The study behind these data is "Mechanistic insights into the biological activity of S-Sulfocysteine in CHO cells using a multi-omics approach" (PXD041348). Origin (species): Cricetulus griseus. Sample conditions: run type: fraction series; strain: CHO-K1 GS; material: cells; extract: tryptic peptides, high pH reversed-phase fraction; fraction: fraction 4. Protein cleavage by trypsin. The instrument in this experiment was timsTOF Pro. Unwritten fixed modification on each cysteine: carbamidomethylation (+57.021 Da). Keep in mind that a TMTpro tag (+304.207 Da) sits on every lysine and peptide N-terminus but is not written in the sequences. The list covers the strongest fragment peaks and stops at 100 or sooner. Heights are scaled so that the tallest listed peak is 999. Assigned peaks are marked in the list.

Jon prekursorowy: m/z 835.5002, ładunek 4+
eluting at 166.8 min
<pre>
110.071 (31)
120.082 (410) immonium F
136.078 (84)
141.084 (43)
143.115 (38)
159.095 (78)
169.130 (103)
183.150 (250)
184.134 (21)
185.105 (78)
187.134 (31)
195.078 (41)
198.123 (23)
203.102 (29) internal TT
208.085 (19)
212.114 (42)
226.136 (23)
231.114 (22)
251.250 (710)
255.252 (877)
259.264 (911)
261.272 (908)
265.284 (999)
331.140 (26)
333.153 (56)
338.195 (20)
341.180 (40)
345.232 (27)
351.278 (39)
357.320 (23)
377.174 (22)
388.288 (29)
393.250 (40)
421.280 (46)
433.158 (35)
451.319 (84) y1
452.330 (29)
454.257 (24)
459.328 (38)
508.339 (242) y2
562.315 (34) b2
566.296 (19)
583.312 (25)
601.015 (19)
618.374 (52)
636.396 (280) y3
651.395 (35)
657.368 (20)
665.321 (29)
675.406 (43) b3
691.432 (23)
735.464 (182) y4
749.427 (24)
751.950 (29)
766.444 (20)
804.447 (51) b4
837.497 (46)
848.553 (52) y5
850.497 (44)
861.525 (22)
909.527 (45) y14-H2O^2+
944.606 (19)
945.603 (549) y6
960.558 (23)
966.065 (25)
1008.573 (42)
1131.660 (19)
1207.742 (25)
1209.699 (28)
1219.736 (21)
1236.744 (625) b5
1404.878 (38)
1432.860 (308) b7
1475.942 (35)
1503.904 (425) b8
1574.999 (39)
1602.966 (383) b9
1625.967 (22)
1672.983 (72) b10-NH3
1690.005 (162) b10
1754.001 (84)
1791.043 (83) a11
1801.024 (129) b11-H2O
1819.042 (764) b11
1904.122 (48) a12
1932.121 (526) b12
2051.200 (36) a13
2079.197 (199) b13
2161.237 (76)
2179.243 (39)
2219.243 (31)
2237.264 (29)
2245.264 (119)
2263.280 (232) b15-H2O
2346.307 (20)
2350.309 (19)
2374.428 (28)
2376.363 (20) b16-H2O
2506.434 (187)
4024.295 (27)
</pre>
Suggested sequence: QEIEKPVAVSELFTTLPIVQGK
Chance of being right: 99%
PTMs: only the fixed ones
Error: +1.0 ppm
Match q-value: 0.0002